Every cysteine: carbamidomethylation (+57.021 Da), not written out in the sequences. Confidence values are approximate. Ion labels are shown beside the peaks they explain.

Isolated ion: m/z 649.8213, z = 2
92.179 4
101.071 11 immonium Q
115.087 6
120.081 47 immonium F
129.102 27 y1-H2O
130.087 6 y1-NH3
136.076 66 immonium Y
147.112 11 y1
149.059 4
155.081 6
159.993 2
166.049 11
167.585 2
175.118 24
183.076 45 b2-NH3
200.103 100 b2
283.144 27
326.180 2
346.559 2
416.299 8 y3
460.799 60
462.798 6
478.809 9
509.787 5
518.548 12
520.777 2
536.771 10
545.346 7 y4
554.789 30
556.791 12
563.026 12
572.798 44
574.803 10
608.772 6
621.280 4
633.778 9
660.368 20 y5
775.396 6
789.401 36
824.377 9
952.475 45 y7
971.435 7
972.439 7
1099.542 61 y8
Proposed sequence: AQFYEDEIRK
How sure: 0.99
Modified residues: none
Formula: C58H87N15O19
Precursor error: -1.7 ppm
Bonds covered: 6 of 9
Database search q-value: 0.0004
Order not fixed by the main ion series: A1-Q2, Y4-E5, I8-R9

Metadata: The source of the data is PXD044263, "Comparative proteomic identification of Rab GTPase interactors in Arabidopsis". The sample material stems from Arabidopsis thaliana. Conditions of this sample: strain: Col-0; material: roots; treatment: naphthyl acetic acid; dose: 5 µM; time: 3 days after treatment (17 days growth); medium: 0.3x Murashige and Skoog, 1% sucrose, liquid; extract: anti-GFP co-immunoprecipitation of crosslinked microsomes. Proteolysis: trypsin. Spectra were acquired on Q Exactive.